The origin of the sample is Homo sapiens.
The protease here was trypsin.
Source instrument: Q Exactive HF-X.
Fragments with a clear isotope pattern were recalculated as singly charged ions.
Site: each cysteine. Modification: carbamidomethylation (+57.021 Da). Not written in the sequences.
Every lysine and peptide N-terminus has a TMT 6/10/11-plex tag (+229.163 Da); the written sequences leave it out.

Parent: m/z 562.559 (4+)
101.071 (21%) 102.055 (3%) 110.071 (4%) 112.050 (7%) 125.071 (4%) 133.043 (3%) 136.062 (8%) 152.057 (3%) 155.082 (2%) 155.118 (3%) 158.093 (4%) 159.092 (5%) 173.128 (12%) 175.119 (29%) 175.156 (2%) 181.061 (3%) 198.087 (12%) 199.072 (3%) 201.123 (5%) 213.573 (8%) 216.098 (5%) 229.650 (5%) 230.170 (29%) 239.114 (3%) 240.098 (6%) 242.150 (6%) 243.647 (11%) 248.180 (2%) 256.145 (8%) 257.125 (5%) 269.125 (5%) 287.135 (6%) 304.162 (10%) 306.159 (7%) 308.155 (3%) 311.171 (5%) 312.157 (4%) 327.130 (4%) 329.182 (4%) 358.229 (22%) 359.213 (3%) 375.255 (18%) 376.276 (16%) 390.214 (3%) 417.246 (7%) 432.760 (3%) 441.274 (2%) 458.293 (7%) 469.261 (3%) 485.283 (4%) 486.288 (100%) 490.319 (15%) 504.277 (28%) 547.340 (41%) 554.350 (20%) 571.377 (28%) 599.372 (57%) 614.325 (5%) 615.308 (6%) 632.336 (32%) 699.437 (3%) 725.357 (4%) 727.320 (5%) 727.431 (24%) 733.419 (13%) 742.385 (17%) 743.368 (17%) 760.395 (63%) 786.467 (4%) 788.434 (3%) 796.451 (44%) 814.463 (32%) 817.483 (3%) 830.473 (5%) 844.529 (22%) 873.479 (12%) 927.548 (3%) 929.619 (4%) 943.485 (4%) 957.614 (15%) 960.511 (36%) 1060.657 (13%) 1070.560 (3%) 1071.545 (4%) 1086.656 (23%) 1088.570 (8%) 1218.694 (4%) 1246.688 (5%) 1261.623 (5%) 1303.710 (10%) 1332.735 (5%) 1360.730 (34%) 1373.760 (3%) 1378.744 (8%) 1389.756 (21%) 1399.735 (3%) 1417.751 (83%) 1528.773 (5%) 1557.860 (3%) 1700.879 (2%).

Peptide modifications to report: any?
Negative.

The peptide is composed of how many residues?
15 residues long.

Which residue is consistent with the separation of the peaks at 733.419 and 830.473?
Taking the difference yields 97.054, in agreement with proline (P), residue mass 97.053.

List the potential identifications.
EGAKLECGGGPWGNK
ID confidence: 99%
Alternatives: none

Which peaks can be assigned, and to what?
376.276  y1
490.319  y2
547.340  y3
733.419  y4
830.473  y5
359.213  b1
844.529  b4
957.614  b5
1086.656  b6
1246.688  b7
1303.710  b8
1360.730  b9
1417.751  b10
1700.879  b12
469.261  b3-H2O
1399.735  b10-H2O
929.619  a5
1218.694  a7
1332.735  a9
1389.756  a10
269.125  GGGP internal
102.055  imm(E)
133.043  imm(C(cam))
159.092  imm(W)
230.170  cleaved tag